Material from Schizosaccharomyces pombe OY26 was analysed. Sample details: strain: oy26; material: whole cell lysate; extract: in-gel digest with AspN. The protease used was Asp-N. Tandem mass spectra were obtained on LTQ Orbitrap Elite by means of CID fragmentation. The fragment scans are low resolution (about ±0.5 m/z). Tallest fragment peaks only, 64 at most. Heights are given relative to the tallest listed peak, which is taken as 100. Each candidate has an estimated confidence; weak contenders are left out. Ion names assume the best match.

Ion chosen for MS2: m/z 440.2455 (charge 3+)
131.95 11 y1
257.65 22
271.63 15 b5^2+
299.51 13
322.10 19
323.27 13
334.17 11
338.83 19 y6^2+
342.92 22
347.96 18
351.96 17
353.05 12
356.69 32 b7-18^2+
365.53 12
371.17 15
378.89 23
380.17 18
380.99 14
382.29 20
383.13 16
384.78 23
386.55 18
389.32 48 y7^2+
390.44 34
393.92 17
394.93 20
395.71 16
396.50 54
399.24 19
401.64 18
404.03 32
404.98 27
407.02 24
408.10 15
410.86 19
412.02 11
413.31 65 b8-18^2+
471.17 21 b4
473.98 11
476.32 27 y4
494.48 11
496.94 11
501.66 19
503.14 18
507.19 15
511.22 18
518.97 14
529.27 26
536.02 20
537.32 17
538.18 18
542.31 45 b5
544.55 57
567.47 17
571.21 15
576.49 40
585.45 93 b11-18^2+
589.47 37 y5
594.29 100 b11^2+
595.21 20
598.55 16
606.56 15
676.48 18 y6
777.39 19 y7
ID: DKNLATSIKSEI, probability 0.99
Modifications: none
Molecular formula: C56H99N15O21
Calculated mass: 1317.7140 Da
Precursor error: +0.5 ppm
Intensity explained: 36%
Protein match: Nucleolar protein 56 (nop56, O94514)
Residues whose order the peaks leave open: D1-L4, K9-E11